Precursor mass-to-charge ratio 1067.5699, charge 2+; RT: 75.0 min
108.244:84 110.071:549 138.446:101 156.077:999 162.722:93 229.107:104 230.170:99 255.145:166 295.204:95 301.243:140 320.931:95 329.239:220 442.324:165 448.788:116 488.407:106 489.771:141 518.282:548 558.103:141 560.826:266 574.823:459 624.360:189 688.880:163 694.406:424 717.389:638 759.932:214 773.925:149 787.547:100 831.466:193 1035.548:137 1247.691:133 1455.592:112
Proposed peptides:
* (tmt)-VIHDHFGIVEGLMTTVH - 0.99
Mods: a TMT 6/10/11-plex tag on the N-terminus
Formula: C94[13C]4H153N24[15N]O26S
Precursor error: +0.4 ppm
Bond coverage: 12 of 16
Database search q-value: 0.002
Cleavage: one end was not made by the enzyme
Order not shown by the fragments: H3-D4, F6-G7, M13-T15
Fragment assignments:
108.244 84 ?
110.071 549 Imm-H
138.446 101 ?
156.077 999 y1
162.722 93 ?
229.107 104 ?
230.170 99 whole tag
255.145 166 y2
295.204 95 ?
301.243 140 a1
320.931 95 ?
329.239 220 b1
442.324 165 b2
448.788 116 ?
488.407 106 ?
489.771 141 ?
518.282 548 ?
558.103 141 ?
560.826 266 ?
574.823 459 b8^2
624.360 189 b9^2
688.880 163 b10^2
694.406 424 b4
717.389 638 b11^2
759.932 214 ?
773.925 149 b12^2
787.547 100 ?
831.466 193 b5
1035.548 137 b7
1247.691 133 b9
1455.592 112 ?

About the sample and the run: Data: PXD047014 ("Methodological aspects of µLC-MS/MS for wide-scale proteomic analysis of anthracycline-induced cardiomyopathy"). Species of origin: Oryctolagus cuniculus. Conditions of this sample: strain: New Zealand White; material: left ventricular myocardium; tmt channels: daunorubicin-treated and saline control, 3 animals each. Protein digestion was performed with trypsin. Acquisition: HCD on Q Exactive.